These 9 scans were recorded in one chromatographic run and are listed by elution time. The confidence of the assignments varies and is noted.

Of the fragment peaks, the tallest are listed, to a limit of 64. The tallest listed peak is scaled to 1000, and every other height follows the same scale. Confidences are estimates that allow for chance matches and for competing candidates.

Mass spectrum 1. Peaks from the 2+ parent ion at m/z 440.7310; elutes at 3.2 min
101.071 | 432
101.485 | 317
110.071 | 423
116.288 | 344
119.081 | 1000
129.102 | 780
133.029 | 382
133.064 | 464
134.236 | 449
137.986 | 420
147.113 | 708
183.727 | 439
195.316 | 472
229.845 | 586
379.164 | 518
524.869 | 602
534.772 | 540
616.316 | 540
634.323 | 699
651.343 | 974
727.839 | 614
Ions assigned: nothing assigned
Top candidate: unassigned

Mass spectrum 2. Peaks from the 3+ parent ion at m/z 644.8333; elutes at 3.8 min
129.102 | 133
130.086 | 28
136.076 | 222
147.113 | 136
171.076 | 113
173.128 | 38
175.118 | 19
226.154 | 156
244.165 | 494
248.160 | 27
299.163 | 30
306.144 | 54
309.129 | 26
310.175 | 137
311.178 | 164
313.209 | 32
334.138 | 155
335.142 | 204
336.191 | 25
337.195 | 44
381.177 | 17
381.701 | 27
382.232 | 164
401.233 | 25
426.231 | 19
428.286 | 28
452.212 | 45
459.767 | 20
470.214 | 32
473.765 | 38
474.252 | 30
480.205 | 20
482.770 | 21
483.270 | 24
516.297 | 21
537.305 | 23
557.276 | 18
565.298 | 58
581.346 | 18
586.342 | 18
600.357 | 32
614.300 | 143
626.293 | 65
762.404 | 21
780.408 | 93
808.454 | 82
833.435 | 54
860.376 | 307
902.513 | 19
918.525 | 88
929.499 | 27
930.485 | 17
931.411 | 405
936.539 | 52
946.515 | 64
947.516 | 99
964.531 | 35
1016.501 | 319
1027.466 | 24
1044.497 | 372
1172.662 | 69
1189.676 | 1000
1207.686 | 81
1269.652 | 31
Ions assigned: nothing assigned
Top candidate: unknown

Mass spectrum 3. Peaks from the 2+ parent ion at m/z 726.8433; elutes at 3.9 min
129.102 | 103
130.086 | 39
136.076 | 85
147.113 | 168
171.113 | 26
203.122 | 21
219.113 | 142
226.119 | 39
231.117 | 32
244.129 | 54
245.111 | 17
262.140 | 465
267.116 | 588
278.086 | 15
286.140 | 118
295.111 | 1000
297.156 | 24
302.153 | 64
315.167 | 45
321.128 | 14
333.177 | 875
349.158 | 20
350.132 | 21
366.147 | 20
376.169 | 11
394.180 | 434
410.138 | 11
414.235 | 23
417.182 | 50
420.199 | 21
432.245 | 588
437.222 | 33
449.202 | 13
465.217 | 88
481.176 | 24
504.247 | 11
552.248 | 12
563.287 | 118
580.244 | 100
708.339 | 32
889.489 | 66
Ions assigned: nothing assigned
Top candidate: unidentified

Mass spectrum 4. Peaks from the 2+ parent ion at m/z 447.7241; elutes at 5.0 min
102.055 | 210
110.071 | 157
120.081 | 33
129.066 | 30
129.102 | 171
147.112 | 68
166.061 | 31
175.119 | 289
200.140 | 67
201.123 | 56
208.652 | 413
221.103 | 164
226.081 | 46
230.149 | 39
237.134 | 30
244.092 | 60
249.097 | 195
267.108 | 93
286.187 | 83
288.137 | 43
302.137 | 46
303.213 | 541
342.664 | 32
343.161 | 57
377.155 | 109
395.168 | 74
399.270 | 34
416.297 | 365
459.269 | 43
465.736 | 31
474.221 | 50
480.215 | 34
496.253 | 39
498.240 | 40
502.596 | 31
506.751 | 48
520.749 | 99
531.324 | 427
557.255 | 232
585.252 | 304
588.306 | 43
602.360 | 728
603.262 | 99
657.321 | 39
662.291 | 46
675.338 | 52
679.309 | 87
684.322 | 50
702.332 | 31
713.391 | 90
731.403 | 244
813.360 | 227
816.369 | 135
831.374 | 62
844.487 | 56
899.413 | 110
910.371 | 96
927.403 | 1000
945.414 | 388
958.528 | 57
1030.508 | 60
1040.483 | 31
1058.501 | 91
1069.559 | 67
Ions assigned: nothing assigned
Top candidate: unassigned

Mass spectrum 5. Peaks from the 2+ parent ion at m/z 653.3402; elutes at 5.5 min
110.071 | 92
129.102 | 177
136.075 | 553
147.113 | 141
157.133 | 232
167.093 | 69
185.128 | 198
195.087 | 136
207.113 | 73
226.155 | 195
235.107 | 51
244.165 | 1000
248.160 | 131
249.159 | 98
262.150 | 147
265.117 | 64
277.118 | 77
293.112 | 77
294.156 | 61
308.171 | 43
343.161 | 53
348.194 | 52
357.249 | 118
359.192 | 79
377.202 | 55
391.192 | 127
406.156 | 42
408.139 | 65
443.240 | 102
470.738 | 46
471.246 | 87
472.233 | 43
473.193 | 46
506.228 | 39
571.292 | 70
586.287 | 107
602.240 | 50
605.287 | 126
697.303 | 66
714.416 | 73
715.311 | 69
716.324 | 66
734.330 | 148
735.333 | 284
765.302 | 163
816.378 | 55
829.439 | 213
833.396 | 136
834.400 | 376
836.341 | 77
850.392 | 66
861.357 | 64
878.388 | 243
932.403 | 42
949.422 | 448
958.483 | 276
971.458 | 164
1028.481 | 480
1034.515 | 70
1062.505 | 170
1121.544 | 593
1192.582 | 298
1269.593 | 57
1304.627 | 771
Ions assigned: nothing assigned
Top candidate: no peptide assigned

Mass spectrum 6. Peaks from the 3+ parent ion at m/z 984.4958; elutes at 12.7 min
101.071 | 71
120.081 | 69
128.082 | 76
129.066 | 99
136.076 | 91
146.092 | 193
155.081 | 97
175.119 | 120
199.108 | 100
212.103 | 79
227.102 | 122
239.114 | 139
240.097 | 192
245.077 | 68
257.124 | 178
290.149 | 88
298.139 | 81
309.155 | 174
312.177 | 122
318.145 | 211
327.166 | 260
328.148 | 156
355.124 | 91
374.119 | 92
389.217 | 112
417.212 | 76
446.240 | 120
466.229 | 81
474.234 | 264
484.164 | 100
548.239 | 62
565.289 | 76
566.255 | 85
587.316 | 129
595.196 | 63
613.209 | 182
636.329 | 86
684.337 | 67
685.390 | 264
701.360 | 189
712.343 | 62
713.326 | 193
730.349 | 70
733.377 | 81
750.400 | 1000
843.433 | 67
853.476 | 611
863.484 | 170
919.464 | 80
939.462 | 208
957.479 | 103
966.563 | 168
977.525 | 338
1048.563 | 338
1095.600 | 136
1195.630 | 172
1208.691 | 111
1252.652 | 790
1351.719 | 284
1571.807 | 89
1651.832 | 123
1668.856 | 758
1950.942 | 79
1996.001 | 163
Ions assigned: nothing assigned
Top candidate: not identified

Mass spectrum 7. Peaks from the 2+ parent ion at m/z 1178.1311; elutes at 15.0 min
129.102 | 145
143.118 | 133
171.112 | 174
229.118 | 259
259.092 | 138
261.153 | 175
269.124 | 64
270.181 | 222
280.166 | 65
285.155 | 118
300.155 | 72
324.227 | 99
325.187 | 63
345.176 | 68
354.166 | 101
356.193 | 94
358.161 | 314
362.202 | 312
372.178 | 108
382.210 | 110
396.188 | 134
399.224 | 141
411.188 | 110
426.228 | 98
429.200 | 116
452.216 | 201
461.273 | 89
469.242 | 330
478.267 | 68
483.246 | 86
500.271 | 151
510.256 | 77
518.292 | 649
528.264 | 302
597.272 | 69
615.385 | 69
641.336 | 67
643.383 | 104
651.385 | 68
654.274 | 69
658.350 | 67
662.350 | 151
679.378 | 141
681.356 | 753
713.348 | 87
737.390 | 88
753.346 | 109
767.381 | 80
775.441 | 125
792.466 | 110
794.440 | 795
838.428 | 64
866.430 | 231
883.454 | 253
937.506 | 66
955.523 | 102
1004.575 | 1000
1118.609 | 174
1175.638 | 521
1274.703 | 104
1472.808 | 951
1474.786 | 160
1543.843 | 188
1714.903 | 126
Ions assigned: nothing assigned
Top candidate: not identified

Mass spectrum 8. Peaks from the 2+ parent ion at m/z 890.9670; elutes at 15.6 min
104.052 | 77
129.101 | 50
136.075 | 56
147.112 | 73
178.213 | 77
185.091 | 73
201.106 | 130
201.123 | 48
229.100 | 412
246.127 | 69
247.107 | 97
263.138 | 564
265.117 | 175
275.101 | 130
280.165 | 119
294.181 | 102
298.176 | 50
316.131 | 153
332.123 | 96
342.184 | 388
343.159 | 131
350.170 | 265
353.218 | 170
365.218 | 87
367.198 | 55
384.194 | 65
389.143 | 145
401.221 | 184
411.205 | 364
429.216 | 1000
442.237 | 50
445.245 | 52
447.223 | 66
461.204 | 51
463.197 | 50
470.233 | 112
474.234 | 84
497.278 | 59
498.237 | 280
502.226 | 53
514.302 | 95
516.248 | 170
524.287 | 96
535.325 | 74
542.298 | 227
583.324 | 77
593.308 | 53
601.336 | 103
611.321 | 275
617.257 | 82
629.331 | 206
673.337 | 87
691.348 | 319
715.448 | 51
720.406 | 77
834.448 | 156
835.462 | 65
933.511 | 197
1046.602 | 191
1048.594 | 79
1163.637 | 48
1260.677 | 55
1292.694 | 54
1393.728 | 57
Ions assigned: nothing assigned
Top candidate: no reliable match

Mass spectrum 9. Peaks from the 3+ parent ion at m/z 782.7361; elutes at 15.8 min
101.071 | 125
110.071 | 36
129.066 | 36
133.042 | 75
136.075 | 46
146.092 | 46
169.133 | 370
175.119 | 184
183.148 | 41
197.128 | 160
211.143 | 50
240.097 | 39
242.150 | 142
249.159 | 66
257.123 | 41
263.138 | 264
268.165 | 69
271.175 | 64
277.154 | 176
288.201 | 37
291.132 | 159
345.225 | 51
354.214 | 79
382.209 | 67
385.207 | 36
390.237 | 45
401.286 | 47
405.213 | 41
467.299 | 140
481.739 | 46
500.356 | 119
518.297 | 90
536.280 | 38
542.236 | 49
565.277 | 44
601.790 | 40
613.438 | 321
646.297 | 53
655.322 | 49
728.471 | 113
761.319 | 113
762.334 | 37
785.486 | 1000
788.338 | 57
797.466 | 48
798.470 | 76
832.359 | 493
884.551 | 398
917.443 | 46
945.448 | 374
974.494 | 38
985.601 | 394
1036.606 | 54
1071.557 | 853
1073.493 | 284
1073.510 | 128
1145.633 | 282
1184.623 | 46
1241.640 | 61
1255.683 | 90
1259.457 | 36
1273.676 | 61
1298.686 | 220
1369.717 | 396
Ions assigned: nothing assigned
Top candidate: none found

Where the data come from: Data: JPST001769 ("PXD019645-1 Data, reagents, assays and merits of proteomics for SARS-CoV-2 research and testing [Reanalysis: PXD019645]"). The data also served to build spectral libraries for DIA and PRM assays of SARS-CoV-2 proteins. Digestion was done with trypsin. Measurements were performed with Orbitrap Fusion Lumos as the instrument.